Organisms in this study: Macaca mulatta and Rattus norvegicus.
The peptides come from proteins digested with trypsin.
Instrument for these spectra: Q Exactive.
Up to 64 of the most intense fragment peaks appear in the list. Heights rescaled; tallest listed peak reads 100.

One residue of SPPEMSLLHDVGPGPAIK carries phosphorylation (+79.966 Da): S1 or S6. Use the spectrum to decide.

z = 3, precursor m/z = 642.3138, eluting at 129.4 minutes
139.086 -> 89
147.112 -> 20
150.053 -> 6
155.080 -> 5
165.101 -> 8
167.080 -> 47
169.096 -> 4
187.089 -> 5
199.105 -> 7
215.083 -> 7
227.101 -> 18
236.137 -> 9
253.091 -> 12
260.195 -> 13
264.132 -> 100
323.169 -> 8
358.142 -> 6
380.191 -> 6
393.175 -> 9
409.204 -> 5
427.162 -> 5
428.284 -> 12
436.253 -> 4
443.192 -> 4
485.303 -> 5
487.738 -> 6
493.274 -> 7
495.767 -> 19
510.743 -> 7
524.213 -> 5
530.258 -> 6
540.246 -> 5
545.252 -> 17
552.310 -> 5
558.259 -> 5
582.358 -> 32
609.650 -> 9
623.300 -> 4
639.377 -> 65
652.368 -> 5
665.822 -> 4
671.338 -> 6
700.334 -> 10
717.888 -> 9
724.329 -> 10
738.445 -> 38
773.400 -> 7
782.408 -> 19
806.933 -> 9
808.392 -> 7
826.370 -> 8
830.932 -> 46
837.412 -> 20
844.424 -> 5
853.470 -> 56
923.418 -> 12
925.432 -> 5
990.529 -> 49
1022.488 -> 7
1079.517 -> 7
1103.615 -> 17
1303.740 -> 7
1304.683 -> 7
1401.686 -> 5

S1 is the site: S[Phospho]PPEMSLLHDVGPGPAIK. ion(s): y14^2 at 717.888, y15^2 at 782.408 and y16^2 at 830.932 | fits: S1 | does not fit: S6.

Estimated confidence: 0.99
Ions assigned:
147.11	y1
260.20	y2
428.28	y4
485.30	y5
582.36	y6
639.38	y7
738.45	y8
853.47	y9
990.53	y10
495.77	y10^2
1103.62	y11
552.31	y11^2
1303.74	y13
652.37	y13^2
717.89	y14^2
782.41	y15^2
830.93	y16^2
773.40	y15-H2O^2
167.08	b2-H3PO4
264.13	b3-H3PO4
393.18	b4-H3PO4
524.21	b5-H3PO4
724.33	b7-H3PO4
837.41	b8-H3PO4
487.74	b9-H3PO4^2
545.25	b10-H3PO4^2
623.30	b12-H3PO4^2
700.33	b14-H3PO4^2
609.65	precursor-H3PO4^3
155.08	internal GP
169.10	internal PA
199.11	internal PE-CO
227.10	internal PE
253.09	internal HD
323.17	internal PGPA
358.14	internal PEM
436.25	internal PGPAI
558.26	internal PEMSL
671.34	internal PEMSLL